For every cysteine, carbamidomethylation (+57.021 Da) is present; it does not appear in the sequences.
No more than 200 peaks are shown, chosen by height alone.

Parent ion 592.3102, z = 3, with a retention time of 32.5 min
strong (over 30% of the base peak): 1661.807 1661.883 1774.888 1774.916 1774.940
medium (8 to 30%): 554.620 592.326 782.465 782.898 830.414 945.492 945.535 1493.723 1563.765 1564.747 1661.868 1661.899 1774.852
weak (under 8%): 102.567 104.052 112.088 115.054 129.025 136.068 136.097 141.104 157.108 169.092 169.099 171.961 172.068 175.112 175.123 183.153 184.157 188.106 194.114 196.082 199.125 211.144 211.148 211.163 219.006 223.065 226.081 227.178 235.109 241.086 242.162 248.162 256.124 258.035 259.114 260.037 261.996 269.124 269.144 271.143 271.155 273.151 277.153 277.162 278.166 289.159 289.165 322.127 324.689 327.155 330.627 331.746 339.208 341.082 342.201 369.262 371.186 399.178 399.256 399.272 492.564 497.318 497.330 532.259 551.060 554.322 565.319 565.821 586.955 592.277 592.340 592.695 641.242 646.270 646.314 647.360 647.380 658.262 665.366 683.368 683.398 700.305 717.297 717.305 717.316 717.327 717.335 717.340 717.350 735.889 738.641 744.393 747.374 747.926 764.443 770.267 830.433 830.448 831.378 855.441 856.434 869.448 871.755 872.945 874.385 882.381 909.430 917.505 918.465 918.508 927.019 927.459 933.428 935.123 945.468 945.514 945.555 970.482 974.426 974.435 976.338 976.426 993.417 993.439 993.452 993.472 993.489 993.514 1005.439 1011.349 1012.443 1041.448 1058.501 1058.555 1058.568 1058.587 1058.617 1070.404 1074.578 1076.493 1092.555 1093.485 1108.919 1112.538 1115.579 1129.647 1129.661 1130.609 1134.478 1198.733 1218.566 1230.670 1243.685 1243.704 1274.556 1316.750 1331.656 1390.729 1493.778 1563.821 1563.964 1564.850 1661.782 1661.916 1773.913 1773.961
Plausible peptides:
1) RIPAGSTVYLANQDNR: 65%
Peak labels: 289.16 [y2] | 717.33 [y6] | 830.41 [y7] | 993.47 [y8] | 1092.56 [y9] | 342.20 [b7^2] | 782.47 [b8] | 945.51 [b9] | 1058.59 [b10] | 1129.65 [b11] | 565.32 [b11^2] | 1243.69 [b12] | 157.11 [y1-H2O] | 700.31 [y6-NH3] | 175.12 [b3-H2O^2] | 665.37 [b7-H2O] | 764.44 [b8-H2O] | 1774.92 [prec] | 112.09 [Imm-R-NH3]

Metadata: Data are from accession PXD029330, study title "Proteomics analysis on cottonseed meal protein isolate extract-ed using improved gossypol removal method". The biological material was derived from Gossypium hirsutum. Sample details: material: cottonseed meal protein isolate; treatment: gossypol removal (phosphoric acid in ethanol). Cleavage enzyme: trypsin. The instrument used was TripleTOF 6600.